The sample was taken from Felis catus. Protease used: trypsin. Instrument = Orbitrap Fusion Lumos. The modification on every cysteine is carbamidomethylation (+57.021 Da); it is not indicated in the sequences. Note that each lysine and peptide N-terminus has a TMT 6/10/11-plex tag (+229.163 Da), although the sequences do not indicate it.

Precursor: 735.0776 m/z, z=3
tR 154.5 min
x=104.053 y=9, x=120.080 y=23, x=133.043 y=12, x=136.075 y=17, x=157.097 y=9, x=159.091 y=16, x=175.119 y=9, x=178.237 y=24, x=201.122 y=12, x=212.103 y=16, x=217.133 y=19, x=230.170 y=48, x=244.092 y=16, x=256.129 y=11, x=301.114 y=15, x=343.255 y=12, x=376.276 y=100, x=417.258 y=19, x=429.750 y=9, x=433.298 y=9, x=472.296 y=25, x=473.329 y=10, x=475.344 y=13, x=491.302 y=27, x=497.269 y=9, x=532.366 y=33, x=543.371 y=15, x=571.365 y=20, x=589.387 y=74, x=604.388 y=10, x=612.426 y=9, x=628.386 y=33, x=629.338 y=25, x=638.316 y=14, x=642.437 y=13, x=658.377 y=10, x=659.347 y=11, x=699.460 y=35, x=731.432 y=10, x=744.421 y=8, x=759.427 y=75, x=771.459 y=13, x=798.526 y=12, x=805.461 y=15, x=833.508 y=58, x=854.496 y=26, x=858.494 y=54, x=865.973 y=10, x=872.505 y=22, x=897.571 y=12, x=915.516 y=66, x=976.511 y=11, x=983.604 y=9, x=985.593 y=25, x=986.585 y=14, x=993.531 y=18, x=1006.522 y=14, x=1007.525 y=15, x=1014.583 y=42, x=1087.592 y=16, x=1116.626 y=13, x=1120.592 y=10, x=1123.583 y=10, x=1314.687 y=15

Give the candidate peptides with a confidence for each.
LEWLTLMPNASNLDK, probability 0.99

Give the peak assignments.
ion	m/z
immonium M	104.053
immonium W	159.091
tag ion	230.170
b_1	343.255
y_1	376.276
y_6-H2O^2	429.750
b_2	472.296
y_2	491.302
y_3	604.388
b_3	658.377
b_4	771.459
y_5	805.461
b_5-H2O	854.496
y_6-H2O	858.494
b_5	872.505
b_6	985.593
y_8	1087.592
b_7	1116.626
y_10-NH3	1314.687